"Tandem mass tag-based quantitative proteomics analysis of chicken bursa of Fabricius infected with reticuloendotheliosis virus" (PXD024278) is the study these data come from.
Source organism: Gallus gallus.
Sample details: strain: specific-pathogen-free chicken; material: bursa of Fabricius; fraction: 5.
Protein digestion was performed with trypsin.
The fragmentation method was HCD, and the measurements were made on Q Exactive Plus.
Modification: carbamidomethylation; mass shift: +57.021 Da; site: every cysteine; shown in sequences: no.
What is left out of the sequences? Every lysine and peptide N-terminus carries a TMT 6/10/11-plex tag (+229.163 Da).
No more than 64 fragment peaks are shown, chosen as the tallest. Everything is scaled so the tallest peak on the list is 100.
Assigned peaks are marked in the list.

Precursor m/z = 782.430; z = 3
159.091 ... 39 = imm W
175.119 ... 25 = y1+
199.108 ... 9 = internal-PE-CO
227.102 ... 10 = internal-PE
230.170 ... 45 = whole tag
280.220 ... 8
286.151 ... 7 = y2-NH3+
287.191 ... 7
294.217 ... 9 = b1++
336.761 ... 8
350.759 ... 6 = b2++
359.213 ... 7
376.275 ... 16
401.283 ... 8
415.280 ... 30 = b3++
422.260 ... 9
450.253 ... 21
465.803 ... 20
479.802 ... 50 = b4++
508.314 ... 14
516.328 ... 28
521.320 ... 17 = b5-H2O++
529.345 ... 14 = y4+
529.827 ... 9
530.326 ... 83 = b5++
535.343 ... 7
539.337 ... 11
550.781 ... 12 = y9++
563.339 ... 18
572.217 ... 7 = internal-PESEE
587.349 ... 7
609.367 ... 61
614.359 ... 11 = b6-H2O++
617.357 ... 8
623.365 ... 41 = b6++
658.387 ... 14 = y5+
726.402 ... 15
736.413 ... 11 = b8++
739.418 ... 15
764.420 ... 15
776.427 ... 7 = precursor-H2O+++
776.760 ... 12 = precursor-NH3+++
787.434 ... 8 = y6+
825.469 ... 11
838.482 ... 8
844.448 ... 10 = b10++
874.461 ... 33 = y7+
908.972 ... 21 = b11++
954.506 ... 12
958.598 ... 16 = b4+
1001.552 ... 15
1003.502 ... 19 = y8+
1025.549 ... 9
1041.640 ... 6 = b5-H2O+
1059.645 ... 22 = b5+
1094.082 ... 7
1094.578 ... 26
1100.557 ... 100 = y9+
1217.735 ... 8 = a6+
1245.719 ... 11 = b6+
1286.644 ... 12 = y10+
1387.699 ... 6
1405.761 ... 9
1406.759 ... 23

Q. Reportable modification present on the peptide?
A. Modifications to report: none.

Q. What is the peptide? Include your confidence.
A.
#1 KIEETWPESEELLQR | 99%

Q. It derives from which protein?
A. Receptor interacting serine/threonine kinase 1 (RIPK1, Q5F3U2), residues 298 to 312 (shared; other genes: 1).

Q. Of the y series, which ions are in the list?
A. y1, y4, y5, y6, y7, y8, y9 and y10.

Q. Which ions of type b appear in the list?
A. b1, b2, b3, b4, b5, b6, b8, b10 and b11.